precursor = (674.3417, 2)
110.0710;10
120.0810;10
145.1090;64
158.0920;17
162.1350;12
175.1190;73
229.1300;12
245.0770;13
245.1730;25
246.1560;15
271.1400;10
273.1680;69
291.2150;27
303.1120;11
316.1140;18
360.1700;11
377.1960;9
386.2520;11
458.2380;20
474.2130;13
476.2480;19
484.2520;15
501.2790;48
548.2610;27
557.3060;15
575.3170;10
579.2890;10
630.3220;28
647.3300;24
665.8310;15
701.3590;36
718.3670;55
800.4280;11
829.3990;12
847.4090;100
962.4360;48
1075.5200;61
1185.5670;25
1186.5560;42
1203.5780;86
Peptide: [iTRAQ4plex]-QLDEAVGNMAR
Match confidence: 99%
Mods: an iTRAQ 4-plex tag on the N-terminus | Calculated mass: 1346.6734 Da | Share of listed intensity explained: 75% | Cleavages seen: 9 of 10 | Neutral mass: 1346.669 Da
Peak assignments:
145.1090: cleaved tag
158.0920: y1-NH3
175.1190: y1
229.1300: y2-NH3
245.0770: int. DE
245.1730: a1
246.1560: y2
271.1400: int. VGN
273.1680: b1
303.1120: int. GNM
316.1140: int. DEA
360.1700: y3-NH3
377.1960: y3
386.2520: b2
474.2130: y4-NH3
484.2520: b3-NH3
501.2790: b3
548.2610: y5
630.3220: b4
647.3300: y6
665.8310: parent-NH3(2+)
701.3590: b5
718.3670: y7
800.4280: b6
829.3990: y8-H2O
847.4090: y8
962.4360: y9
1075.5200: y10

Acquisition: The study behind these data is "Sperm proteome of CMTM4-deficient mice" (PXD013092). Biological source: Mus musculus. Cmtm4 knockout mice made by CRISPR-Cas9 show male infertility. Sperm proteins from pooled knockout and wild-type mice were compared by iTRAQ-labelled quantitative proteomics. Sample details: material: sperm; itraq mix: Cmtm4 knockout and wild type. The digest was prepared with trypsin. Instrument of acquisition: Q Exactive.